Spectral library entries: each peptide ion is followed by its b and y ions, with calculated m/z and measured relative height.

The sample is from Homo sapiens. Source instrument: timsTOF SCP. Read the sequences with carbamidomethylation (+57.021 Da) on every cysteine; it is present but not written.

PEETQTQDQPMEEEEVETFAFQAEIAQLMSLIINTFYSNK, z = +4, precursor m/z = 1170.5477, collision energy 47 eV
457.193;56 "b4"
585.251;68 "b5"
658.320;67 "y5"
686.299;68 "b6"
814.358;100 "b7"
873.410;56 "y7"
929.385;79 "b8"
986.494;43 "y8"
1057.443;61 "b9"
1099.578;43 "y9"
1430.735;46 "y12"

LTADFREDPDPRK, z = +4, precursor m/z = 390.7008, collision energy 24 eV
303.214;37 "y2"
306.677;67 "y5++"
400.267;100 "y3"
401.203;43 "b4"
474.725;25 "b8++"
515.294;46 "y4"
548.271;45 "b5"
580.296;64 "y9++"
580.765;33 "b10++"
612.346;48 "y5"
637.810;38 "y10++"
673.328;44 "y11++"
704.373;28 "b6"
856.416;29 "y7"

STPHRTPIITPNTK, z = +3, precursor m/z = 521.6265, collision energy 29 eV
248.160;23 "y2"
340.677;21 "b6++"
362.203;29 "y3"
393.740;27 "y7++"
442.266;16 "y8++"
445.746;18 "b8++"
459.256;39 "y4"
492.790;24 "y9++"
502.288;28 "b9++"
552.812;8 "b10++"
560.304;31 "y5"
570.840;36 "y10++"
579.300;12 "b5"
639.370;31 "y11++"
658.359;26 "b12++"
673.388;61 "y6"
680.347;3 "b6"
687.896;100 "y12++"
777.400;5 "b7"
786.472;20 "y7"
883.525;10 "y8"
890.484;29 "b8"
984.572;8 "y9"
1003.568;14 "b9"

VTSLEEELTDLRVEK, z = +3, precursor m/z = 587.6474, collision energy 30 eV
322.708;87 "y5++"
430.745;67 "y7++"
531.325;53 "y4"
551.809;88 "y9++"
616.330;86 "y10++"
644.409;92 "y5"
680.851;62 "y11++"
737.393;58 "y12++"
743.393;36 "b13++"
759.436;39 "y6"
780.909;85 "y13++"
831.433;100 "y14++"
860.484;43 "y7"
973.568;30 "y8"
1102.610;56 "y9"
1231.653;56 "y10"

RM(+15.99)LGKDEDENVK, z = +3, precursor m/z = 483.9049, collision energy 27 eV
359.189;100 "b6++"
417.228;32 "b3"
602.344;23 "b5"
602.767;36 "b10++"
604.294;52 "y5"
733.336;40 "y6"
848.363;46 "y7"

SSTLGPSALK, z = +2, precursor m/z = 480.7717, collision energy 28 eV
260.197;40 "y2"
331.234;27 "y3"
389.203;29 "b4"
418.266;40 "y4"
515.319;36 "y5"
572.340;100 "y6"
630.309;41 "b7"
685.424;70 "y7"
786.472;38 "y8"
814.430;42 "b9"
873.504;22 "y9"

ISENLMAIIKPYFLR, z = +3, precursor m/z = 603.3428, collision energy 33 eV
444.209;46 "b4"
695.388;36 "y5"
759.371;100 "b7"
823.482;17 "y6"
936.567;8 "y7"
1251.728;40 "y10"

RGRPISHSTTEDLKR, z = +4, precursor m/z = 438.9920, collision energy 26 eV
266.166;100 "y4++"
303.214;68 "y2"
334.204;57 "b6++"
402.733;71 "b7++"
416.298;57 "y3"
446.249;63 "b8++"
531.325;47 "y4"
547.297;6 "b10++"
611.818;39 "b11++"
660.367;62 "y5"
669.331;74 "b12++"
761.415;42 "y6"
804.459;61 "b7"
862.463;35 "y7"

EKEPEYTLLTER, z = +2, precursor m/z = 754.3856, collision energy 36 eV
258.145;46 "b2"
387.187;100 "b3"
405.209;40 "y3"
518.293;66 "y4"
877.394;34 "b7"
895.488;40 "y7"
990.478;60 "b8"
1121.584;57 "y9"
1250.626;11 "y10"

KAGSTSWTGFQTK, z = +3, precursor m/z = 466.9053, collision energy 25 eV
248.160;25 "y2"
257.161;15 "b3"
341.182;42 "y6++"
344.193;17 "b4"
359.680;7 "b7++"
376.219;34 "y3"
410.203;51 "b8++"
434.222;53 "y7++"
445.241;26 "b5"
523.287;35 "y4"
532.273;53 "b6"
580.309;100 "y5"
626.801;53 "b12++"
681.357;61 "y6"
718.352;26 "b7"
867.436;29 "y7"
876.421;27 "b9"
954.468;38 "y8"

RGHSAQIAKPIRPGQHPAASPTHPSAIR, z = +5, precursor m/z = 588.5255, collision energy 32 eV
272.166;55 "y5++"
288.203;28 "y2"
319.162;56 "b6++"
351.189;15 "b3"
359.240;25 "y3"
375.704;45 "b7++"
391.219;32 "y7++"
411.222;36 "b8++"
438.221;24 "b4"
439.746;36 "y8++"
446.272;30 "y4"
475.270;52 "b9++"
483.262;30 "y9++"
509.258;13 "b5"
518.780;15 "y10++"
523.796;43 "b10++"
543.325;100 "y5"
554.299;16 "y11++"
580.338;24 "b11++"
602.825;42 "y12++"
637.316;64 "b6"
680.384;16 "y6"
735.426;17 "b14++"
750.401;15 "b7"
781.432;12 "y7"
799.455;14 "b15++"
821.438;25 "b8"
867.985;53 "b16++"
878.484;31 "y8"
916.511;11 "b17++"
949.533;20 "b9"
952.030;20 "b18++"
965.516;16 "y9"
987.548;20 "b19++"
995.540;41 "y19++"
1036.553;28 "y10"
1204.643;3 "y12"